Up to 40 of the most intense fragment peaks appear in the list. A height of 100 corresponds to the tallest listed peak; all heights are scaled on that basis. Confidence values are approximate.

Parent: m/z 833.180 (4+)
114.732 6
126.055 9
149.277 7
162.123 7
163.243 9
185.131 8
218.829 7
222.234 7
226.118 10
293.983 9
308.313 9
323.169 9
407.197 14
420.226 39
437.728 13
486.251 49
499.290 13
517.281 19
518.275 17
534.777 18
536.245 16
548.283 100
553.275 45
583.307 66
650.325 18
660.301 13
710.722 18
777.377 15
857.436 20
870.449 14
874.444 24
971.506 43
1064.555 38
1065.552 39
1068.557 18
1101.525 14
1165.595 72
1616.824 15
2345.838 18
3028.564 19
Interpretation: APQQQPPPQQPPPPQPPPQQPPPPPSYSPAR picked at isotope +1, 0.80
Neutral mass: 3328.691 Da (M+1 peak)
Explained peaks:
m/z 226.118: int. PQ
m/z 323.169: int. QPP
m/z 407.197: b4-H2O
m/z 420.226: int. QPPP
m/z 437.728: y8^2
m/z 486.251: y9^2
m/z 517.281: int. PPPPQ
m/z 534.777: y10^2
m/z 536.245: b5-NH3
m/z 548.283: int. PPPQQ
m/z 553.275: b5
m/z 583.307: y11^2
m/z 650.325: b6
m/z 777.377: y7
m/z 874.444: y8
m/z 971.506: y9
m/z 1068.557: y10
m/z 1165.595: y11
m/z 1616.824: b15

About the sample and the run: The sample derives from Homo sapiens. Proteins were proteolysed with trypsin. Precursor fragmentation: HCD.